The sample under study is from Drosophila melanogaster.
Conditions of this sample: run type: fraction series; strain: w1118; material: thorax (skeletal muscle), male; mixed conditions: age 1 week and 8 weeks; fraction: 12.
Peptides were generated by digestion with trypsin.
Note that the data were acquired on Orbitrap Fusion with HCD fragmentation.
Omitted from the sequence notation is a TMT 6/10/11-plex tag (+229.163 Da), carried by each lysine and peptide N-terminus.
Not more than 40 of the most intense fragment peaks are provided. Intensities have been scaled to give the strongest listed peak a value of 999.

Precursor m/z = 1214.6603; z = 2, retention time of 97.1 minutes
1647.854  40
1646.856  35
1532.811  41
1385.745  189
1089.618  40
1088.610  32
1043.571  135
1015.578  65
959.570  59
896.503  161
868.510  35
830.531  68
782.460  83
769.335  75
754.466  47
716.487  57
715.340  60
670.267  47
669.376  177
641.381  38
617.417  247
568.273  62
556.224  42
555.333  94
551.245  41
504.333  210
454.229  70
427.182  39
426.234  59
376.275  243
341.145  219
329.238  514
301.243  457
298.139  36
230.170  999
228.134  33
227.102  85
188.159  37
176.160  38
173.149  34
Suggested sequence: VPENINFPAEEENVLQK
Chance of being right: 99%
Molecular formula: C103[13C]8H176N24[15N]2O34 | Monoisotopic mass: 2427.3051 Da | Mass error: +0.4 ppm | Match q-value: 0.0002 | Source protein: Isoleucine--tRNA ligase, cytoplasmic (IleRS, Q8MSW0) | Taxon: Drosophila melanogaster | Measured neutral mass: 2427.306 Da | Stretches of unproven order: P2-E3, P8-E10
Peak labels: 376.28 [y1] | 504.33 [y2] | 617.42 [y3] | 716.49 [y4] | 830.53 [y5] | 959.57 [y6] | 1088.61 [y7] | 1385.75 [y10] | 1532.81 [y11] | 1646.86 [y12] | 329.24 [b1] | 555.33 [b3] | 669.38 [b4] | 782.46 [b5] | 896.50 [b6] | 1043.57 [b7] | 301.24 [a1] | 641.38 [a4] | 754.47 [a5] | 868.51 [a6] | 1015.58 [a7] | 227.10 [internal PE] | 228.13 [internal NI] | 298.14 [internal PAE] | 341.15 [internal PEN] | 427.18 [internal PAEE] | 454.23 [internal PENI] | 556.22 [internal PAEEE] | 568.27 [internal PENIN] | 670.27 [internal PAEEEN] | 715.34 [internal PENINF] | 230.17 [cleaved tag] | 1089.62 [y7 isotope] | 1647.85 [y12 isotope]